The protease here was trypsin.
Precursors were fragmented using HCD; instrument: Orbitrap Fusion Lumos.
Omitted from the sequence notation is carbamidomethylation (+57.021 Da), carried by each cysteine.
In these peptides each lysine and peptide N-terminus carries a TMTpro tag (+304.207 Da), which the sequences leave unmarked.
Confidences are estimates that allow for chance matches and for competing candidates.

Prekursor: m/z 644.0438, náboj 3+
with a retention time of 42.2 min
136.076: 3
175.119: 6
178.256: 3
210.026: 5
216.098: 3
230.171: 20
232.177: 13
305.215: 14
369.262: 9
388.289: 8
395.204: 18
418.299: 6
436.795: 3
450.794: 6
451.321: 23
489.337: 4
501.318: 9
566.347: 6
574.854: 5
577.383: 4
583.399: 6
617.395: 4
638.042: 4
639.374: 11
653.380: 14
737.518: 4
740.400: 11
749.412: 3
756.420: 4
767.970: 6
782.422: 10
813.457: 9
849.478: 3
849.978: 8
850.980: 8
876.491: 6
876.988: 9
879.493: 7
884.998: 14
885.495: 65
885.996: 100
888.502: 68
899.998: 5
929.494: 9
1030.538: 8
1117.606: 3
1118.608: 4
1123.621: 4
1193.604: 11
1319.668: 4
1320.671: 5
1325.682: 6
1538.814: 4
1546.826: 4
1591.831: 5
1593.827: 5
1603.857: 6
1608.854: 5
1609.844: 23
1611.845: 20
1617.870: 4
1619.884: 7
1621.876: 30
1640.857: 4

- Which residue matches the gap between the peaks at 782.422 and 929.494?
  The difference is 147.072, which corresponds to phenylalanine (F), residue mass 147.068.

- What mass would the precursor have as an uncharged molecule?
  1929.110 Da, found by subtracting 1.00728 from the m/z and multiplying the difference by 3.

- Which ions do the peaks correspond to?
  451.321 y1; 566.347 y2; 653.380 y3; 782.422 y4; 929.494 y5; 1030.538 y6; 1193.604 y7; 737.518 b1; 369.262 b1++; 450.794 b2++; 501.318 b3++; 574.854 b4++; 639.374 b5++; 740.400 b7++; 638.042 parent-H2O+++; 136.076 Y immonium; 305.215 whole tag

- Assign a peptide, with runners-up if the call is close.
  KYTFESDK
Reliability: firm, 99%